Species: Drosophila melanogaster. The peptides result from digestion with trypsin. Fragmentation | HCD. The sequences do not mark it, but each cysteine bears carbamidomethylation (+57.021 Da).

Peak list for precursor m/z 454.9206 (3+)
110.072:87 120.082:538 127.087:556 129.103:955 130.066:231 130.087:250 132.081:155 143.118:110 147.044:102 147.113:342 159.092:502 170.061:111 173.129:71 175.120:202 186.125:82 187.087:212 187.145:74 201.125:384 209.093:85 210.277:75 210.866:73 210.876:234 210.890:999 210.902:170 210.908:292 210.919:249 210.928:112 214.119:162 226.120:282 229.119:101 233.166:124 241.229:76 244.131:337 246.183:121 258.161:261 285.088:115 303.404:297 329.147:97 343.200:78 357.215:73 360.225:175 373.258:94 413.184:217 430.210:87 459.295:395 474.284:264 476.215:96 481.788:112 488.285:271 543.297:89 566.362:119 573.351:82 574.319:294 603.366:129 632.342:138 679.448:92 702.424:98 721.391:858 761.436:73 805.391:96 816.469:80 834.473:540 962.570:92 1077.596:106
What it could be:
* VWDKIFDVNVK 99%
Mods: none
Molecular formula: C65H99N15O17
Theoretical neutral mass: 1361.7343 Da
Precursor mass error: +4.1 ppm
Explained intensity: 45%
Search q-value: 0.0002
From protein: Dehydrogenase/reductase 4 (Dhrs4, Q9VRJ4)
Protein positions: 172-182
Taxon: Drosophila melanogaster
Neutral mass: 1361.740 Da
Marked peaks: 120.082 (Imm-F), 129.103 (y1-H2O), 130.087 (y1-NH3), 147.113 (y1), 159.092 (Imm-W), 246.183 (y2), 258.161 (a2), 329.147 (internal-DVN), 343.200 (y3-NH3), 357.215 (internal-DKI), 360.225 (y3), 430.210 (internal-WDK), 459.295 (y4), 476.215 (internal-FDVN), 481.788 (y8++), 543.297 (internal-WDKI), 574.319 (y5), 632.342 (y10++), 721.391 (y6), 816.469 (y7-H2O), 834.473 (y7), 962.570 (y8), 1077.596 (y9)